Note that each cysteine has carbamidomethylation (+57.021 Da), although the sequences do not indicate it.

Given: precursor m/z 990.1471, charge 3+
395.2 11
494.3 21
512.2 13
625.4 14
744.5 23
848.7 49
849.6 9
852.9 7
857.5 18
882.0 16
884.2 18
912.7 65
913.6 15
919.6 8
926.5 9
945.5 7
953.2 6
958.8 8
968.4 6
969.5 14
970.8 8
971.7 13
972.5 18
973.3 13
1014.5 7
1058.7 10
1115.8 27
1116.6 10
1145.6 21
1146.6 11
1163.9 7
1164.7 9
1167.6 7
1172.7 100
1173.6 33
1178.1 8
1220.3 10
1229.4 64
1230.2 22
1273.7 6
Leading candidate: (-17.03)-QTLSVINDQYGAPTGAELLADCTAHAIR [highly likely]
Molecular formula: C127H202N36O44S
Calculated monoisotopic mass: 2967.4396 Da
Error: -6.8 ppm
Share of listed intensity explained: 61%
Backbone bonds with an ion: 11 of 27
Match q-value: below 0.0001
Stretches of unproven order: D8-Y10, P13-L19, A20-R28
Fragment ions: 395.2 b4-18, 512.2 b5, 625.4 b6, 848.7 y16^2, 852.9 y24^3, 882.0 y25^3, 884.2 y17^2, 912.7 y18^2, 919.6 y26^3, 953.2 y27^3, 1014.5 y9, 1115.8 y21^2, 1145.6 b10, 1146.6 b10 M+1, 1172.7 y22^2, 1220.3 y23-18^2, 1229.4 y23^2, 1273.7 b12

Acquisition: Proteolysis was carried out with trypsin. Spectra from LTQ Orbitrap Velos. Fragment tolerance: 0.5 m/z.